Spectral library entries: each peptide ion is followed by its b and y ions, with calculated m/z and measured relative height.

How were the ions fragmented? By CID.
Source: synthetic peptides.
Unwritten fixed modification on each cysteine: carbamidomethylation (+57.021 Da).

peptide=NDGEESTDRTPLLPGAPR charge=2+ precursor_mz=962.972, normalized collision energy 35
497.283 ... 0.080 y5,
539.330 ... 0.170 y10++,
601.750 ... 0.010 b11++,
610.367 ... 0.020 y6,
690.883 ... 0.120 y13++,
755.405 ... 0.100 y14++,
820.504 ... 0.070 y8,
827.389 ... 0.010 b16++,
848.290 ... 1.000 b8,
921.552 ... 0.060 y9,
1004.392 ... 0.020 b9,
1077.653 ... 0.050 y10,
1105.439 ... 0.010 b10,
1428.660 ... 0.050 b13,
1653.771 ... 0.010 b16

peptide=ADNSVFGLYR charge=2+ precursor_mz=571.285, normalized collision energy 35
175.119 ... 0.020 y1,
301.114 ... 0.050 b3,
338.182 ... 0.210 y2,
388.146 ... 0.050 b4,
451.266 ... 0.060 y3,
478.253 ... 0.080 y8++,
487.215 ... 0.300 b5,
508.288 ... 0.290 y4,
634.283 ... 0.090 b6,
655.356 ... 1.000 y5,
691.305 ... 0.020 b7,
754.425 ... 0.140 y6,
804.389 ... 0.070 b8,
841.457 ... 0.060 y7,
955.500 ... 0.040 y8,
967.452 ... 0.030 b9

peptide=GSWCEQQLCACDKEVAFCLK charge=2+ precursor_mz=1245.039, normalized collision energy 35
420.228 ... 0.212 y3,
491.171 ... 0.038 b4,
567.296 ... 0.423 y4,
620.213 ... 0.058 b5,
635.302 ... 0.038 y10++,
638.333 ... 0.404 y5,
670.820 ... 0.058 y11++,
737.401 ... 0.500 y6,
748.272 ... 0.096 b6,
750.836 ... 0.038 y12++,
807.378 ... 0.038 y13++,
812.321 ... 0.058 b13++,
866.444 ... 0.346 y7,
871.407 ... 0.096 y14++,
876.331 ... 0.154 b7,
926.377 ... 0.231 b15++,
935.436 ... 0.135 y15++,
961.895 ... 0.096 b16++,
989.415 ... 0.173 b8,
994.539 ... 0.885 y8,
999.958 ... 0.308 y16++,
1035.429 ... 0.135 b17++,
1079.973 ... 0.250 y17++,
1109.566 ... 0.385 y9,
1115.445 ... 0.423 b18++,
1149.445 ... 0.115 b9,
1171.987 ... 0.173 b19++,
1173.013 ... 0.596 y18++,
1216.529 ... 0.346 y19++,
1220.482 ... 0.115 b10,
1269.597 ... 0.308 y10,
1340.634 ... 0.615 y11,
1380.513 ... 0.077 b11,
1495.540 ... 0.192 b12,
1500.664 ... 1.000 y12,
1613.748 ... 0.692 y13,
1623.635 ... 0.115 b13,
1741.807 ... 0.250 y14,
1752.677 ... 0.173 b14,
1851.746 ... 0.385 b15,
1869.866 ... 0.077 y15,
1922.783 ... 0.269 b16,
1998.908 ... 0.058 y16

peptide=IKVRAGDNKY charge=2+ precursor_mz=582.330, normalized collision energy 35
182.081 ... 0.020 y1,
242.186 ... 0.030 b2,
310.176 ... 0.030 y2,
341.255 ... 0.020 b3,
424.219 ... 0.190 y3,
427.746 ... 0.020 b8++,
461.741 ... 0.030 y8++,
491.793 ... 1.000 b9++,
497.356 ... 0.050 b4,
525.788 ... 0.080 y9++,
539.246 ... 0.030 y4,
568.393 ... 0.030 b5,
625.414 ... 0.030 b6,
667.305 ... 0.060 y6,
740.441 ... 0.480 b7,
823.406 ... 0.030 y7,
854.484 ... 0.090 b8,
922.474 ... 0.130 y8,
982.579 ... 0.030 b9

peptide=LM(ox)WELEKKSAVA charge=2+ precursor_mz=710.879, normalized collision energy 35
261.127 ... 0.120 b2,
347.193 ... 0.010 y4,
447.206 ... 0.040 b3,
475.287 ... 0.120 y5,
537.786 ... 0.060 b8++,
576.249 ... 0.160 b4,
581.302 ... 0.350 b9++,
603.382 ... 0.240 y6,
616.821 ... 0.300 b10++,
654.337 ... 0.120 y11++,
666.355 ... 1.000 b11++,
689.333 ... 0.150 b5,
732.425 ... 0.120 y7,
818.375 ... 0.120 b6,
845.509 ... 0.140 y8,
946.470 ... 0.020 b7,
974.552 ... 0.060 y9,
1074.565 ... 0.080 b8,
1160.631 ... 0.190 y10,
1161.597 ... 0.090 b9,
1232.634 ... 0.020 b10

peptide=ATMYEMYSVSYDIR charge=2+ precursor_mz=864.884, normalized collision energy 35
288.203 ... 0.160 y2,
403.230 ... 0.110 y3,
467.196 ... 0.030 b4,
566.293 ... 0.320 y4,
567.268 ... 0.110 y9++,
596.238 ... 0.070 b5,
653.325 ... 1.000 y5,
713.321 ... 0.040 y11++,
727.279 ... 0.140 b6,
752.394 ... 0.330 y6,
778.842 ... 0.100 y12++,
829.365 ... 0.010 y13++,
839.426 ... 0.710 y7,
890.342 ... 0.130 b7,
977.374 ... 0.090 b8,
1002.489 ... 0.490 y8,
1076.443 ... 0.130 b9,
1133.530 ... 0.300 y9,
1163.475 ... 0.100 b10,
1262.572 ... 0.190 y10,
1326.538 ... 0.010 b11,
1425.635 ... 0.080 y11,
1441.565 ... 0.040 b12,
1554.649 ... 0.040 b13,
1556.676 ... 0.030 y12

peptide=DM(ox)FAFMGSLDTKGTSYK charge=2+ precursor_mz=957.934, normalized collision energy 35
397.208 ... 0.111 y3,
410.138 ... 0.167 b3,
481.175 ... 0.111 b4,
555.277 ... 0.222 y5,
628.244 ... 0.167 b5,
683.372 ... 0.056 y6,
717.850 ... 0.111 y13++,
753.369 ... 0.167 y14++,
759.284 ... 0.111 b6,
784.420 ... 0.444 y7,
826.903 ... 0.222 y15++,
899.447 ... 0.278 y8,
900.421 ... 0.722 y16++,
903.338 ... 0.056 b8,
1012.531 ... 0.167 y9,
1099.563 ... 0.222 y10,
1131.448 ... 0.111 b10,
1156.584 ... 1.000 y11,
1287.625 ... 0.611 y12,
1434.693 ... 0.389 y13,
1505.730 ... 0.111 y14

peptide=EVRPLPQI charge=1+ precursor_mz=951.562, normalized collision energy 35
357.213 ... 1.000 y3,
385.219 ... 0.280 b3,
470.297 ... 0.060 y4,
482.272 ... 0.050 b4,
567.350 ... 0.800 y5,
595.356 ... 0.470 b5,
692.409 ... 0.120 b6,
723.451 ... 0.110 y6,
820.468 ... 0.770 b7,
822.520 ... 0.070 y7

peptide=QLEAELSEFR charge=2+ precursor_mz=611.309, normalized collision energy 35
242.150 ... 0.056 b2,
322.187 ... 0.278 y2,
371.193 ... 0.056 b3,
426.217 ... 0.056 y7++,
451.230 ... 0.278 y3,
538.262 ... 1.000 y4,
651.346 ... 0.778 y5,
684.356 ... 0.111 b6,
780.389 ... 0.389 y6,
851.426 ... 0.333 y7,
980.468 ... 0.333 y8

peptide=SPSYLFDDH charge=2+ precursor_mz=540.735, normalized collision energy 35
156.077 ... 0.020 y1,
185.092 ... 0.180 b2,
271.104 ... 0.190 y2,
272.124 ... 0.100 b3,
323.645 ... 0.020 y5++,
386.131 ... 0.160 y3,
405.177 ... 0.020 y6++,
435.187 ... 0.140 b4,
448.693 ... 0.150 y7++,
497.219 ... 0.640 y8++,
533.199 ... 0.520 y4,
548.271 ... 0.090 b5,
646.283 ... 1.000 y5,
695.340 ... 0.080 b6,
809.346 ... 0.360 y6,
810.367 ... 0.350 b7,
896.378 ... 0.500 y7,
925.394 ... 0.070 b8